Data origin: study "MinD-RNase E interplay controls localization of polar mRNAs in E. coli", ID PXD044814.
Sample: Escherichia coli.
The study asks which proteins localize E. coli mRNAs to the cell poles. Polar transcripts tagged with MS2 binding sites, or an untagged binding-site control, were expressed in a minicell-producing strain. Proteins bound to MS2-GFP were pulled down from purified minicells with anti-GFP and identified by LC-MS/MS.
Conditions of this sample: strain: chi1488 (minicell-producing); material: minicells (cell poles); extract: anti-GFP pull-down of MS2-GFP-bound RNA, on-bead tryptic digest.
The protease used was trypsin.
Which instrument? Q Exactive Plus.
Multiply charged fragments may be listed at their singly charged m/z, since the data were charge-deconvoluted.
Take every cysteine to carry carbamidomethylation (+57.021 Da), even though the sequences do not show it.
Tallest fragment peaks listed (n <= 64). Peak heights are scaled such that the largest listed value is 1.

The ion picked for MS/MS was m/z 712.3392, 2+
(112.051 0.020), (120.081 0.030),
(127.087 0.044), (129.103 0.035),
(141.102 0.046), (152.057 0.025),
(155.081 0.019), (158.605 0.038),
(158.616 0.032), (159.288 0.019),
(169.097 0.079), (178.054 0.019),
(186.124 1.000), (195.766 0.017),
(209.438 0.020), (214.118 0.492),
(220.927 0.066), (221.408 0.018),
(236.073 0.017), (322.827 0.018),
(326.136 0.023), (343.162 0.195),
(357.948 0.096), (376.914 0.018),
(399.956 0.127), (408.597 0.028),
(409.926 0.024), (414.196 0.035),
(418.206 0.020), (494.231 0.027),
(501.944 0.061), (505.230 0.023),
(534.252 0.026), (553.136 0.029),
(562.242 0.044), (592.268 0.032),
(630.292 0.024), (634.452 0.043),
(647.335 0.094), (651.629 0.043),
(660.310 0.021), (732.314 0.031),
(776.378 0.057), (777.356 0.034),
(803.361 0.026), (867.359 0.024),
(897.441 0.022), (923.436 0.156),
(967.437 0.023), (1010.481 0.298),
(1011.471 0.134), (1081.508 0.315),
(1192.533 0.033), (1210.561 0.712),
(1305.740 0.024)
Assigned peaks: 120.081 immonium F; 129.103 y1-H2O; 186.124 a2; 214.118 b2; 326.136 b3-NH3; 343.162 b3; 414.196 b4; 534.252 y5; 630.292 b6-H2O; 647.335 y6; 776.378 y7; 923.436 y8; 1010.481 y9; 1081.508 y10; 1192.533 y11-H2O; 1210.561 y11
Rank 1: NVEASFELNDASK
Posterior probability: 0.99
Elemental formula: C60H94N16O24
Bond coverage: 7 of 12
Order taken from the database: N1-V2, N9-K13